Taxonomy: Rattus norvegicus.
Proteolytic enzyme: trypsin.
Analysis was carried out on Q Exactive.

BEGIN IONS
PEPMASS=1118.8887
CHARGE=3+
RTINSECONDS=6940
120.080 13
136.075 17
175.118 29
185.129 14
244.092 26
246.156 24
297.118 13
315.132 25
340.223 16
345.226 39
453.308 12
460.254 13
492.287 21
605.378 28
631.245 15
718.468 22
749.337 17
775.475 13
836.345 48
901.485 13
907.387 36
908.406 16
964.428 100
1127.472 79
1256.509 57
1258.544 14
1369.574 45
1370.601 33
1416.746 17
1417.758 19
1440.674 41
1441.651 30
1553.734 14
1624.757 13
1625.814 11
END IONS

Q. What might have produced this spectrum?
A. ILGAHILGPGAGEMVNEAALALEYGASC[+57.0215]EDVAR
Match probability: 99%

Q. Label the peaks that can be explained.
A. y1 (175.118), y2 (246.156), y3 (345.226), y4 (460.254), y6 (749.337), y7 (836.345), y8 (907.387), y9 (964.428), y10 (1127.472), y11 (1256.509), y14 (1553.734), y15 (1624.757), b5 (492.287), b6 (605.378), b7 (718.468), b8 (775.475), b15 (1416.746), b19++ (901.485), int(AL) (185.129), int(NE) (244.092), int(NEA-H2O) (297.118), int(NEA) (315.132), immonium Y (136.075), b15 isotope (1417.758)

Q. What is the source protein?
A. Dihydrolipoyl dehydrogenase, mitochondrial (Dld, Q6P6R2), residues 450 to 482.

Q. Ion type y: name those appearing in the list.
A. y1, y2, y3, y4, y6, y7, y8, y9, y10, y11, y14 and y15.

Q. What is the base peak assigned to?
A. Peak at m/z 964.428, assigned y9: the last 9 residues (GASCEDVAR), charge 1+.

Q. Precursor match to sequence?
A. Theoretical m/z 1118.8867; mass error +1.7 ppm.